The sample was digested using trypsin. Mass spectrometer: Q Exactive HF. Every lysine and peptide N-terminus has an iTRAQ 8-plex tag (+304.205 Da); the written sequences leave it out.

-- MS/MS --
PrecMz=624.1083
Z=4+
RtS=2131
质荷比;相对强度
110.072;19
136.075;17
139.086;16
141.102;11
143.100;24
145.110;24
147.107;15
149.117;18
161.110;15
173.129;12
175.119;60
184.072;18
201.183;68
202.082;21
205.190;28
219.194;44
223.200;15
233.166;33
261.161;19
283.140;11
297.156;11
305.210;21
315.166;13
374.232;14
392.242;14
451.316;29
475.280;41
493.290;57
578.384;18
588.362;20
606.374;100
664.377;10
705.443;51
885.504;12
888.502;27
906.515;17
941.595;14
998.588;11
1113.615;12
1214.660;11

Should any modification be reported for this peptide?
No modification to report.

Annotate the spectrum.
175.119 (y(1) +R), 885.504 (y(4) +YKD), 998.588 (y(5) +L), 1113.615 (y(6) +D), 1214.660 (y(7) +T), 664.377 (y(8)^2+ +L), 392.242 (b(1) +S), 493.290 (b(2) +T), 606.374 (b(3) +L), 705.443 (b(4) +V), 906.515 (b(6) +NS), 475.280 (b(2)-H2O), 588.362 (b(3)-H2O), 888.502 (b(6)-H2O), 578.384 (a(3)), 184.072 (NS-H2O internal), 202.082 (NS internal), 297.156 (NSL-H2O internal), 315.166 (NSL internal), 136.075 (imm. Y), 305.210 (tag ion)

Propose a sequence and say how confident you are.
STLVNSLFLTDLYKDR
Conf.: 0.99
Alternative assignments: nothing close

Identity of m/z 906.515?
The ion observed at m/z 906.515 is b(6). It represents the first 6 residues (STLVNS), charge 1+.

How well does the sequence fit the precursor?
m/z calculated: 624.1098. Resulting error: -2.4 ppm.